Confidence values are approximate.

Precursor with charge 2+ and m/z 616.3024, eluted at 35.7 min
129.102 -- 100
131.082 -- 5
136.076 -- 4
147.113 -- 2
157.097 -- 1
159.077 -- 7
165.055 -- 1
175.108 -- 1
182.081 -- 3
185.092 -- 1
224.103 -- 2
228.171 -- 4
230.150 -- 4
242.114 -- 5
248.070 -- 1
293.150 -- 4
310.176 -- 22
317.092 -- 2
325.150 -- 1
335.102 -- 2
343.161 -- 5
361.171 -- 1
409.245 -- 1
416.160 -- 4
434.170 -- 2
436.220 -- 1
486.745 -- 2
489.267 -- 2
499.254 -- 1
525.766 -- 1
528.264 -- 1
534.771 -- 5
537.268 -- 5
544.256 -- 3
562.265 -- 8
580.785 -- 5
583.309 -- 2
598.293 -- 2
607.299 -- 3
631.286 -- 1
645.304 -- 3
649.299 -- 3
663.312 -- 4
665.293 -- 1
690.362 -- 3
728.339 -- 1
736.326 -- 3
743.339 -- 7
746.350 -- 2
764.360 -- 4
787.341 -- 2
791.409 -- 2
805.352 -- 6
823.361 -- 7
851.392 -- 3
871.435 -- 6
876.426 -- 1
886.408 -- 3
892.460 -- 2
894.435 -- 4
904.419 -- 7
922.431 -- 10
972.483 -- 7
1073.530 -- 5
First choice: ASTTKC[+57.0215]SSVKY
Confidence: very strong
Also possible: none
Modified residues: carbamidomethylation on C6 | Elemental formula: C51H86N14O19S | Calculated monoisotopic mass: 1230.5914 Da | Error: -1.0 ppm | Cleavages seen: 10 of 10 | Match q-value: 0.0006 | Termini: one end was not made by the enzyme
Fragment assignments: 182.081 y1, 310.176 y2, 409.245 y3, 583.309 y5, 743.339 y6, 871.435 y7, 436.220 y7²⁺, 972.483 y8, 486.745 y8²⁺, 1073.530 y9, 537.268 y9²⁺, 580.785 y10²⁺, 159.077 b2, 361.171 b4, 489.267 b5, 649.299 b6, 325.150 b6²⁺, 736.326 b7, 823.361 b8, 922.431 b9, 525.766 b10²⁺, 293.150 y2-NH3, 528.264 y9-H2O²⁺, 242.114 b3-H2O, 343.161 b4-H2O, 631.286 b6-H2O, 805.352 b8-H2O, 904.419 b9-H2O, 131.082 a2, 894.435 a9, 607.299 precursor-H2O²⁺, 228.171 VK internal, 230.150 TK internal, 248.070 C[+57.0215]S internal, 317.092 C[+57.0215]SS-H2O internal, 335.102 C[+57.0215]SS internal, 434.170 C[+57.0215]SSV internal, 136.076 Y immonium

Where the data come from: Enzymatic digestion was performed using Asp-N. Instrument and fragmentation method: Orbitrap Exploris 480, HCD.